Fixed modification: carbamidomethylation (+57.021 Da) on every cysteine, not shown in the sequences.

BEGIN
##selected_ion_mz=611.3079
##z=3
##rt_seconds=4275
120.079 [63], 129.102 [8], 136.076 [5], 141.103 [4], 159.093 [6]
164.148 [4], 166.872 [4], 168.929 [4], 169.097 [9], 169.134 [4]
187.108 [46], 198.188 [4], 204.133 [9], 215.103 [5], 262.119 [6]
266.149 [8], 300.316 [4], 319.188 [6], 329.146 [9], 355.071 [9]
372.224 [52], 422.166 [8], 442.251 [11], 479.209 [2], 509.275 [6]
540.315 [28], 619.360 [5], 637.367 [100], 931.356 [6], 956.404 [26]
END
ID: DVNFEWGTFVPPAPAGK (very likely, 90%)
Calculated mass: 1830.8941 Da
Precursor error: +4.2 ppm
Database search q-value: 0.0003
Peak labels:
120.079	imm F
129.102	y1-H2O
141.103	internal PA-CO
159.093	imm W
169.097	internal PA
187.108	a2
204.133	y2
215.103	b2
262.119	internal NF
266.149	internal PPA
319.188	y7++
329.146	b3
372.224	y4
442.251	y9++
540.315	y6
637.367	y7

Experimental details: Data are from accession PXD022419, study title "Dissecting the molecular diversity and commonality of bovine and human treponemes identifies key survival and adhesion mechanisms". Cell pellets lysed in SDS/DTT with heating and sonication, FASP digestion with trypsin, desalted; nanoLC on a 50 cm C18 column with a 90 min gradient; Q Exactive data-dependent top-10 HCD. The protease here was trypsin. Instrument = Q Exactive.